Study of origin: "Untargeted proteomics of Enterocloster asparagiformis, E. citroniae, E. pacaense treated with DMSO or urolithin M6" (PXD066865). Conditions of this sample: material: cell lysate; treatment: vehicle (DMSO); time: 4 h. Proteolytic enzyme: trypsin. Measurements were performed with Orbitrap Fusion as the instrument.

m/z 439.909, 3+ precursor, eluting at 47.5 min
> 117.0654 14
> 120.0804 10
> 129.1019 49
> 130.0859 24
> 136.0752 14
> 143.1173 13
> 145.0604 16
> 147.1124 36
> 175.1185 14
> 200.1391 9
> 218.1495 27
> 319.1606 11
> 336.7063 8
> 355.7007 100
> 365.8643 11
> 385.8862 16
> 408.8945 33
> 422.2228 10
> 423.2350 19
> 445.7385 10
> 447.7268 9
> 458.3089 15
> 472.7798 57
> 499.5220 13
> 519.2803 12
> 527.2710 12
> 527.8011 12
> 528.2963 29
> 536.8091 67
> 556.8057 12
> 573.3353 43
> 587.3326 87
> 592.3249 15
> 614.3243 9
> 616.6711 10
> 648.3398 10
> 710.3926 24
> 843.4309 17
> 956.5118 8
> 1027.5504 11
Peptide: GSTQTRLENIAK
Probability correct: 0.90
Other possibilities: none in contention
Modified residues: none | Theoretical neutral mass: 1316.7048 Da | Intensity explained: 47% | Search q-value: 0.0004
Peak assignments: 117.0654 [a2]; 129.1019 [y1-H2O]; 130.0859 [y1-NH3]; 145.0604 [b2]; 147.1124 [y1]; 200.1391 [y2-H2O]; 218.1495 [y2]; 472.7798 [y8++]; 527.8011 [y9-H2O++]; 528.2963 [y9-NH3++]; 536.8091 [y9++]; 587.3326 [y10++]